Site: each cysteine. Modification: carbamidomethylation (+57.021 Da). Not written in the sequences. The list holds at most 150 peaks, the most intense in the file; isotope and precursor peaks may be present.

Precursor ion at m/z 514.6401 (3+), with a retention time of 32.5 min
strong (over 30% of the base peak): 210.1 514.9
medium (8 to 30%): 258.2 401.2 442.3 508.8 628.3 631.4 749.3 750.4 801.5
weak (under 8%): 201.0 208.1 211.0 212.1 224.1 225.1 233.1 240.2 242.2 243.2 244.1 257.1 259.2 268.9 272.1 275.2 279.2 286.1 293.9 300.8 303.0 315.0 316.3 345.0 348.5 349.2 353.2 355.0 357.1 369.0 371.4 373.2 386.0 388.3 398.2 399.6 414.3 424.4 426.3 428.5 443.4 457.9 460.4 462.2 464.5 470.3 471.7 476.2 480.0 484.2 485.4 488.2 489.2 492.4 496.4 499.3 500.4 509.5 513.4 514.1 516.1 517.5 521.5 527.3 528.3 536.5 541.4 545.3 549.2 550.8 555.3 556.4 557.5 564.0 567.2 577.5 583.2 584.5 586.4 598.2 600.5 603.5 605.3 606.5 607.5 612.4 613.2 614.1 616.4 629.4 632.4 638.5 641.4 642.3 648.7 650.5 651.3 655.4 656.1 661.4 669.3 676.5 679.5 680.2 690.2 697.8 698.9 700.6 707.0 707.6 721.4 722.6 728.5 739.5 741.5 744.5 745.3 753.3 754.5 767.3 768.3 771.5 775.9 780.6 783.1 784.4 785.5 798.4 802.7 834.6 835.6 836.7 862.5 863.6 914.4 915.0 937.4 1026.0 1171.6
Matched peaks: y2 +QK = 275.2, y3 +I = 388.3, y5 +DK = 631.4, y5^2+ = 316.3, y6 +I = 744.5, y6^2+ = 373.2, y7 +G = 801.5, y7^2+ = 401.2, y8^2+ +L = 457.9, y10 +AW = 1171.6, y10^2+ = 586.4, y11^2+ +K = 650.5, y12^2+ +L = 707.0, y12^3+ = 471.7, b4 = 442.3, b5 +W = 628.3, b6 +L = 741.5, b7 +G = 798.4, prec-18^3+ = 508.8, b4 M+1 = 443.4, b5 M+1 = 629.4, y5 M+1 = 632.4, y6 M+1 = 745.3, y7 M+1 = 802.7
Best hit: [Acetyl]-SLKAWLGIDKIQK
How sure: confident
Formula: C72H120N18O19
Precursor mass error: +0.5 ppm
Backbone bonds with an ion: 10 of 12
Protein: Probable NADH dehydrogenase [ubiquinone] 1 alpha subcomplex subunit 12 (ndua-12, Q9N2W7)
Protein's organism: Caenorhabditis elegans
Measured neutral mass: 1540.898 Da
Residues the ladder does not order: D9-K10, Q12-K13

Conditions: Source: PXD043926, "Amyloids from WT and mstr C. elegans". In terms of species, the sample is from Caenorhabditis elegans. Conditions of this sample: strain: N2; genotype: wild type; material: whole worms; time: young adult; extract: amyloid enrichment (water-recovered, NaCl-precipitated insoluble fraction). Enzymatic digestion was performed using trypsin. Fragment spectra were generated by HCD and measured on Orbitrap Fusion Lumos. Fragment masses are of low resolution, good to about 0.5 m/z.